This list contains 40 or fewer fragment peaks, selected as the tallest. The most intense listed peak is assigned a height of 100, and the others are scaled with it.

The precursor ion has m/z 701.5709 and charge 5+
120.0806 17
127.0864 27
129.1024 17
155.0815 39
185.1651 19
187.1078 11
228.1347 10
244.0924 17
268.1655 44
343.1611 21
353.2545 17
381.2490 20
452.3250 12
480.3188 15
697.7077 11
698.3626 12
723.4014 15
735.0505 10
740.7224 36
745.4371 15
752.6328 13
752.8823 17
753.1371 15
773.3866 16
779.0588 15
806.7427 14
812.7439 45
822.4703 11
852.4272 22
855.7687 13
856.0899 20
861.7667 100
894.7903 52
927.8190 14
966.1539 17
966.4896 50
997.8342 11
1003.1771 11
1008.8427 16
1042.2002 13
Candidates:
#1 GPLLVQDVVFTDEMAHFDRERIPERVVHAK	very likely, 90%
Modified residues: none; Elemental formula: C156H247N45O45S; Monoisotopic mass: 3502.8143 Da; Precursor mass error: +1.1 ppm; Cleavages seen: 13 of 29; Taxon: Homo sapiens; Measured neutral mass: 3502.818 Da; Stretches of unproven order: G1-P2, M14-D18, R19-K30
Labelled peaks: immonium F (120.0806), a2 (127.0864), y1-H2O (129.1024), b2 (155.0815), int. VQ (228.1347), int. QD (244.0924), b3 (268.1655), int. VQD (343.1611), a4 (353.2545), b4 (381.2490), a5 (452.3250), b5 (480.3188), y17³⁺ (697.7077), b7 (723.4014), y18³⁺ (740.7224), y12²⁺ (745.4371), y19³⁺ (779.0588), y20³⁺ (812.7439), b8 (822.4703), y21³⁺ (861.7667), y22³⁺ (894.7903), y23³⁺ (927.8190), y24³⁺ (966.1539), y24³⁺+i (966.4896), y25³⁺ (1008.8427)

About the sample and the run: The sample was sourced from Homo sapiens. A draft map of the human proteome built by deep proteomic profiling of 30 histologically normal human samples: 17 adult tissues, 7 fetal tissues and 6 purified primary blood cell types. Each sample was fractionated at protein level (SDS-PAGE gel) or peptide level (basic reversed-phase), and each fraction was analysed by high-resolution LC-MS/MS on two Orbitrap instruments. The sample: clinical group: histologically normal; time: fetal; material: ovary; extract: basic reversed-phase peptide fractionation; method: basic reversed-phase fractionation, LTQ Orbitrap Elite; fraction: 20. Proteins were cut into peptides with trypsin. The peptide ions were fragmented by HCD.